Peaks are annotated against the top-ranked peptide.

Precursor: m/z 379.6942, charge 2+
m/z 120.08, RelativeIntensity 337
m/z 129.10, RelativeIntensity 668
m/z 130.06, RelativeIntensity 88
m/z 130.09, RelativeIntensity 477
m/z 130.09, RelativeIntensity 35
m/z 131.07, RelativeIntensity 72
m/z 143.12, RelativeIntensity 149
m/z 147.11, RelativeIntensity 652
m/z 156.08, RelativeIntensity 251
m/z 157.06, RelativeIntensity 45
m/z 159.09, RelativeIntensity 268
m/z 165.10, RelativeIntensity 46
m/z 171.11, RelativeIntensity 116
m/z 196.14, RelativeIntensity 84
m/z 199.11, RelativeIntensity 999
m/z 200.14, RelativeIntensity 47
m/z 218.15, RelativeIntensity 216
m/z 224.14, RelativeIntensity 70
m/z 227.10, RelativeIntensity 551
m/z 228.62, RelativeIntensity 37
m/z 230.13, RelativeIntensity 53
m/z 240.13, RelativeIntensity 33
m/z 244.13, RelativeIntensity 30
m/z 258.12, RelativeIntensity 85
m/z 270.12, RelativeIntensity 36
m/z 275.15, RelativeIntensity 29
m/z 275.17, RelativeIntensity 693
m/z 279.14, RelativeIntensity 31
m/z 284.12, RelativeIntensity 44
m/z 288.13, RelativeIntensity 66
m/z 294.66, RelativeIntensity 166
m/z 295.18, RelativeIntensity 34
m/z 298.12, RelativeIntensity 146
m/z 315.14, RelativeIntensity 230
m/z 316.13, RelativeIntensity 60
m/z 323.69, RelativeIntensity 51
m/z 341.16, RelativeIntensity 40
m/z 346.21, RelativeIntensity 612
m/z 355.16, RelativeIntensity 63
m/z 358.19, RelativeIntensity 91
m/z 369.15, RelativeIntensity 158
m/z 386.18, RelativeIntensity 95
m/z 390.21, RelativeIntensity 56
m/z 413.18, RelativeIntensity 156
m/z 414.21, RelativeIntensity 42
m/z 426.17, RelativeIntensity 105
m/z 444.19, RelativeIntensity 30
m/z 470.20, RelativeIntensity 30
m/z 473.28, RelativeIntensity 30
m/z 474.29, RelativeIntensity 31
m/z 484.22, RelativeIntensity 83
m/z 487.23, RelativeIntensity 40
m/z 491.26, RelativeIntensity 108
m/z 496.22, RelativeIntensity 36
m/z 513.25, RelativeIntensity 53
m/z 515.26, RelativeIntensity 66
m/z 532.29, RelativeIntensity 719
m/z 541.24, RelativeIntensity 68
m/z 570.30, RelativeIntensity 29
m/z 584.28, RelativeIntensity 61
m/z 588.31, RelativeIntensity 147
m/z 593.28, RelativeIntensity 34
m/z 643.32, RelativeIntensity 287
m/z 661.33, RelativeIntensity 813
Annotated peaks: 199.11 is a(2)+; 661.33 is y(6)+; 532.29 is y(5)+; 275.17 is y(3)+; 129.10 is y(1)-H2O+; 147.11 is y(1)+; 346.21 is y(4)+; 227.10 is b(2)+; 130.09 is y(1)-NH3+; 643.32 is y(6)-H2O+; 159.09 is imm W; 315.14 is int. WAG; 218.15 is y(2)+; 413.18 is b(3)+; 298.12 is int. EW-H2O; 386.18 is int. WAGA; 258.12 is int. WA; 484.22 is b(4)+; 541.24 is b(5)+; 515.26 is y(5)-NH3+; 288.13 is int. EW-CO; 316.13 is int. EW; 230.13 is int. WA-CO; 513.25 is a(5)+; 200.14 is y(2)-H2O+; 444.19 is int. EWAG
Candidate sequences:
1. PEWAGAK [99%]
Modified residues: none | Calculated mass: 757.3759 Da | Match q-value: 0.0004 | Protein match: non-specific serine/threonine protein kinase (AXG93_2587s1380, A0A176WSA1) | Position in protein: 175-181 | Protein's organism: Marchantia polymorpha | Peptide ends: one end was not made by the enzyme | Stretches of unproven order: none

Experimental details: The biological source of the sample is Marchantia polymorpha. The proteins were cleaved with trypsin. Acquisition: HCD on Orbitrap Exploris 480.